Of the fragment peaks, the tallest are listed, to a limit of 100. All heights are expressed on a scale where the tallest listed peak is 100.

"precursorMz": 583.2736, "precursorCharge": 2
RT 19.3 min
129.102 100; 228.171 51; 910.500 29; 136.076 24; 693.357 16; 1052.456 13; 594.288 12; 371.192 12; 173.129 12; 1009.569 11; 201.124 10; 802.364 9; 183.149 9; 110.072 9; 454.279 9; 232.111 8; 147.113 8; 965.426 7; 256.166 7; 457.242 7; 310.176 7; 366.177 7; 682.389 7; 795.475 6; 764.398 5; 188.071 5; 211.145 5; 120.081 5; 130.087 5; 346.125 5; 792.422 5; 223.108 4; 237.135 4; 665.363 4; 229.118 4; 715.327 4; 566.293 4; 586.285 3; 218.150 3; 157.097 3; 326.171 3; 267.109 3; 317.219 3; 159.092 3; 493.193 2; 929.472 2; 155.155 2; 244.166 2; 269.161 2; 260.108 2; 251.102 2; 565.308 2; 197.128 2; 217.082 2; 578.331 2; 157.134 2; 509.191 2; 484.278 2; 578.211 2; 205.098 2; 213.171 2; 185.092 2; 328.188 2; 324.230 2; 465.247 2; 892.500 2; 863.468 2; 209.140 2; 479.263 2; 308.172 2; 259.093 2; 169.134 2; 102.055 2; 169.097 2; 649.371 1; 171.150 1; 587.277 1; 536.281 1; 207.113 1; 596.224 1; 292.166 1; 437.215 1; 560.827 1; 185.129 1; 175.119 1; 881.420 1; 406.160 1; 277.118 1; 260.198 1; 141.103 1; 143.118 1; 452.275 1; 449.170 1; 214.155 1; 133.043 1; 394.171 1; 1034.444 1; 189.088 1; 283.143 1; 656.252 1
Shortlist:
1. ISYSEEFYK	99%
PTMs: none
Bond coverage: 8 of 8
Protein match: Serine--tRNA ligase, cytoplasmic (SES1, P07284)
Residues: 320-328
Precursor neutral mass: 1164.533 Da
Cleavage: one end was not made by the enzyme
Peak labels: 147.113 (y1), 310.176 (y2), 457.242 (y3), 586.285 (y4), 715.327 (y5), 802.364 (y6), 965.426 (y7), 1052.456 (y8), 201.124 (b2), 129.102 (y1-H2O), 130.087 (y1-NH3), 292.166 (y2-H2O), 1034.444 (y8-H2O), 173.129 (a2), 346.125 (int(SEE)), 406.160 (int(EEF)), 493.193 (int(SEEF)), 509.191 (int(YSEE)), 102.055 (Imm-E), 120.081 (Imm-F), 136.076 (Imm-Y)

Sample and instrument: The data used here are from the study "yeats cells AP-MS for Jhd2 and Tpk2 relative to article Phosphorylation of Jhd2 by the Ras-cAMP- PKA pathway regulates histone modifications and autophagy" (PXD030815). Organism(s): Saccharomyces cerevisiae. Experimental condition: material: affinity-purified protein complexes from cell lysate; medium: YPD rich medium; time: grown to OD600 1.0; extract: anti-FLAG or IgG bead affinity purification, on-bead trypsin digest. Cleaved with trypsin. The spectra come from Q Exactive HF, and fragmentation was by HCD.